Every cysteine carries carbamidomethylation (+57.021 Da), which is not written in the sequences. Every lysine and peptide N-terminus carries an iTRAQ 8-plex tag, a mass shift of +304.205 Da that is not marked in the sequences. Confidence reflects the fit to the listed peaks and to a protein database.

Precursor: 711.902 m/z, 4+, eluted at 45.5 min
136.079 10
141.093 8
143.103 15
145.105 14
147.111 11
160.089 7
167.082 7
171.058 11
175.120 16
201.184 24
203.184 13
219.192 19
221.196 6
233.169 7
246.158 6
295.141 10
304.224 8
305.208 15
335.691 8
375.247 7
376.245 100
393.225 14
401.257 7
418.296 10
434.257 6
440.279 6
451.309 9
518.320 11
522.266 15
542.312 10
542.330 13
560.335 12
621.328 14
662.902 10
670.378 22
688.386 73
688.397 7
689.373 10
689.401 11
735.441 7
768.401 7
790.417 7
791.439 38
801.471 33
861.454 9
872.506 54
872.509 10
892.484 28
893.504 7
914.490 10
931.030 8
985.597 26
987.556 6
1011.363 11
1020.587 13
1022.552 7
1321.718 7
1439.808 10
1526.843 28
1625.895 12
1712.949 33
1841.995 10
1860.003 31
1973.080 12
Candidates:
  APSQLALFSVSDKTGLVEFAR	0.99
Explained intensity: 50%
Taxon: Mus musculus
Neutral mass: 2843.579 Da
Stretches of unproven order: P2-S3, G15-L16
Peak identities:
  376.245 b1+
  791.439 y7+
  1712.949 y13+
  801.471 b5+
  1860.003 y14+
  892.484 y8+
  1526.843 y11+
  985.597 b7+
  670.378 b4-H2O+
  175.120 y1+
  522.266 y4+
  393.225 y3+
  621.328 y5+
  542.330 b3-H2O+
  560.335 b3+
  1625.895 y12+
  1973.080 y15+
  1841.995 y14-H2O+
  662.902 y9++
  872.509 b6+
  1439.808 y10+
  688.397 b4+
  246.158 y2+

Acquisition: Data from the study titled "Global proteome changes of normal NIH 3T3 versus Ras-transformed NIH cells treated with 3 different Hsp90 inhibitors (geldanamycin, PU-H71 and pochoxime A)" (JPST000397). The sample analysed here came from Mus musculus. The peptides come from proteins digested with trypsin. The mass spectrometer was TripleTOF 5600.